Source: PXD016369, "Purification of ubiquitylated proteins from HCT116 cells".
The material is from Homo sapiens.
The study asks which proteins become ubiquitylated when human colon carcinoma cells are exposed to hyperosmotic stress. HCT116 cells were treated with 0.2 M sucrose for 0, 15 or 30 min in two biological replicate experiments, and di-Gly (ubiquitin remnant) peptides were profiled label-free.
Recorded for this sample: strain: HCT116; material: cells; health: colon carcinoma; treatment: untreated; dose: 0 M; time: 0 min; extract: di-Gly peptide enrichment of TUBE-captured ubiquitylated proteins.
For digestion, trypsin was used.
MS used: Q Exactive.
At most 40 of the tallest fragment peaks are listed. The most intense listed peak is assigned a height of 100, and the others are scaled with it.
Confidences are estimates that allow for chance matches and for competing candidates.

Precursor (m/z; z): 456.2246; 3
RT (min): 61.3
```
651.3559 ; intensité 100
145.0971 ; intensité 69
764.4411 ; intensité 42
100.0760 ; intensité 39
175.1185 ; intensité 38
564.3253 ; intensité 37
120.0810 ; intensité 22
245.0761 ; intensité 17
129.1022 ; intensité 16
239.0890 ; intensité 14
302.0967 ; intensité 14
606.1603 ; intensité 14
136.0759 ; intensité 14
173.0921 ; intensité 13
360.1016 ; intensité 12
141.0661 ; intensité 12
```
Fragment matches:
imm. F: 120.08
a2: 145.10
b2: 173.09
y1: 175.12
int(DE): 245.08
int(ADD): 302.10
int(DDE): 360.10
y3: 564.33
y4: 651.36
y5: 764.44
Peptide: ATADDELSFK(+114.04)R, almost certain, 99%
Molecular formula: C57H91N17O22; Monoisotopic mass: 1365.6525 Da; Precursor mass error: -0.4 ppm; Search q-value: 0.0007; Observed mass: 1365.652 Da